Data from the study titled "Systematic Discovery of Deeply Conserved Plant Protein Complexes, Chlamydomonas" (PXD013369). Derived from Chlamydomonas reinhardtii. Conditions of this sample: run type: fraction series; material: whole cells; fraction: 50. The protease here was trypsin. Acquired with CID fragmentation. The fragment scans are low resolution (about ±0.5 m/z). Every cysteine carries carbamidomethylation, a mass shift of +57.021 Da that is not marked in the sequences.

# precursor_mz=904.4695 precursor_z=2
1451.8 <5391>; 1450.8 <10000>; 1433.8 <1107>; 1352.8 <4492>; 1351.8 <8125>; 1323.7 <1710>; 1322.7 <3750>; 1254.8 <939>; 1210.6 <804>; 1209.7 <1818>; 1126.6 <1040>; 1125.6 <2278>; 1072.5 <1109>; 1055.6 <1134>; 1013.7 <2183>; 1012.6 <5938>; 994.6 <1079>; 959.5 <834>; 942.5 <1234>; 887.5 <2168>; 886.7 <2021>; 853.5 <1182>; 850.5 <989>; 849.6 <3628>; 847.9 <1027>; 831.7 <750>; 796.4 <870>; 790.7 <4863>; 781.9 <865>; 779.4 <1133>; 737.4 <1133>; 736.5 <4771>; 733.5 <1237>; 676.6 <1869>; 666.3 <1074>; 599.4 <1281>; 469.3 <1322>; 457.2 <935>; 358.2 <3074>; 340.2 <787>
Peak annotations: 358.2 [y3+ +PNK], 599.4 [y5+ +LQ], 736.5 [y6+ +H], 849.6 [y7+ +I], 1012.6 [y8+ +Y], 1125.6 [y9+ +L], 1254.8 [y10+ +E], 1351.8 [y11+ +P], 676.6 [y11++], 733.5 [y12++ +N], 790.7 [y13++ +N], 847.9 [y14++ +D], 457.2 [b4+], 796.4 [b7+ +PEL], 959.5 [b8+ +Y], 1072.5 [b9+ +I], 1209.7 [b10+ +H], 1322.7 [b11+ +L], 1450.8 [b12+ +Q], 340.2 [y3-H2O+], 469.3 [y4-NH3+], 994.6 [y8-H2O+], 666.3 [b6-NH3+], 779.4 [b7-NH3+], 942.5 [b8-NH3+], 1055.6 [b9-NH3+], 1433.8 [b12-NH3+], 737.4 [y6+ M+1], 850.5 [y7+ M+1], 1013.7 [y8+ M+1], 1126.6 [y9+ M+1], 1210.6 [b10+ M+1], 1323.7 [b11+ M+1], 1352.8 [y11+ M+1], 1451.8 [b12+ M+1]
Best match: LDNNPELYIHLQPNK (prob. 99%)
Elemental formula: C81H126N22O25 | Share of listed intensity explained: 92% | Cleavages seen: 12 of 14 | Organism: Chlamydomonas reinhardtii | Observed mass: 1806.924 Da | Cleavage: one end was not made by the enzyme